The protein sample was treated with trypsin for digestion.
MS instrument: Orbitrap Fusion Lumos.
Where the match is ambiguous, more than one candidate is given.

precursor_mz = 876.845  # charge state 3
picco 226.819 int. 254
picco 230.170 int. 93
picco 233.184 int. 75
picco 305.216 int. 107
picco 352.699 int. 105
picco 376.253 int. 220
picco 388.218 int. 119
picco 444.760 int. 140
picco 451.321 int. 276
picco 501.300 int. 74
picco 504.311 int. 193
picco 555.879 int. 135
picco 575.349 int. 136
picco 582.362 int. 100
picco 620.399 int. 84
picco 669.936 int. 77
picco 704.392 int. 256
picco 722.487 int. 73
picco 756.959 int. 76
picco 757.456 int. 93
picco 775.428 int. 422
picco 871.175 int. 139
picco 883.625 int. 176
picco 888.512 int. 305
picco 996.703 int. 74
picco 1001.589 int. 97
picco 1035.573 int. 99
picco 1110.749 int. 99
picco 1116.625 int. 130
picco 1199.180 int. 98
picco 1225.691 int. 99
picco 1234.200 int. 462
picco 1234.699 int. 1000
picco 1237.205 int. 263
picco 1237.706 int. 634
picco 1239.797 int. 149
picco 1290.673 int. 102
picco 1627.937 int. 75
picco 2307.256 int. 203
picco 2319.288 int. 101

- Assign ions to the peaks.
  tag ion 305.216
b1 376.253
y1 451.321
b2 504.311
y4(2+) 555.879
b3 575.349
y5(2+) 620.399
y6(2+) 669.936
b4 704.392
y8(2+) 756.959
y8(2+) isotope 757.456
b5 775.428
precursor-17(3+) 871.175
y2 883.625
b6 888.512
y3 996.703
b7 1001.589
y4 1110.749
b8 1116.625
y5 1239.797
b10 1290.673
y9 1627.937

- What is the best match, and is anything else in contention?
  1) (tmtpro)-AQAEAILDCAVENIK(tmtpro)K(tmtpro) [99%]

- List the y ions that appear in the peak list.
  y1, y2, y3, y4, y5, y6, y8 and y9.